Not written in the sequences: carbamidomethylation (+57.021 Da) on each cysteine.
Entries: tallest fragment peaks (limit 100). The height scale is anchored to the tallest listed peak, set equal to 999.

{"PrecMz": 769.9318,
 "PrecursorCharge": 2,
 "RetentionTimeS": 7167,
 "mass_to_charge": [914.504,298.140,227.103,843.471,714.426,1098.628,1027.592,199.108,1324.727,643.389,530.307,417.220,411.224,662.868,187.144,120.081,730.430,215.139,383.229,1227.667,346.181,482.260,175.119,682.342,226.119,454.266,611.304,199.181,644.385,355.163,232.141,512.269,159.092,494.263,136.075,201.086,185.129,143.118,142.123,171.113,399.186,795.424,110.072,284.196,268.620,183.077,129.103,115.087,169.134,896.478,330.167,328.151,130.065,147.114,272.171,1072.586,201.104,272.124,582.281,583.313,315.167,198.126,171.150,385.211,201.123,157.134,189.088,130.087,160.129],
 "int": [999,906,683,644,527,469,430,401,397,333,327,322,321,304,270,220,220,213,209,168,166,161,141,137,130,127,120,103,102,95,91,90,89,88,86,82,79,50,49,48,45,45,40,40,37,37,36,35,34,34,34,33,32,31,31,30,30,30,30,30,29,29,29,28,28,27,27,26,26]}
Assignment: ITPEALAEALLANGR (99%)
Calculated mass: 1537.8464 Da
Intensity explained: 80%
Cleavages seen: 13 of 14
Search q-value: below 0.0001
Source protein: L-threonine aldolase (Pden_3664, A1B887)
Species: Paracoccus denitrificans
Stretches of unproven order: I1-T2
Annotated peaks: y1 (175.119), y2 (232.141), y3 (346.181), y4 (417.220), y5 (530.307), y6 (643.389), y7 (714.426), y8 (843.471), y9 (914.504), y10 (1027.592), y11 (1098.628), y12 (1227.667), y13 (1324.727), y13^2 (662.868), b2 (215.139), b5 (512.269), b9 (896.478), b5-H2O (494.263), a2 (187.144), a3 (284.196), internal-AL-CO (157.134), internal-TP-CO (171.113), internal-EA-H2O (183.077), internal-AL (185.129), internal-TP (199.108), internal-EA (201.086), internal-PE (227.103), internal-AEA (272.124), internal-PEA (298.140), internal-TPE (328.151), internal-EALA (385.211), internal-TPEA (399.186), internal-PEAL (411.224), internal-PEALA (482.260), internal-PEALAE (611.304)

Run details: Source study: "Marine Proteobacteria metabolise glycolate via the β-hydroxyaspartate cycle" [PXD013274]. Sample source (organism): Paracoccus denitrificans PD1222. The sample: strain: PD1222; material: cells; time: mid-exponential phase; extract: SDS lysate, tryptic peptides (SP3). The protein sample was treated with trypsin for digestion. Acquisition was done on Q Exactive.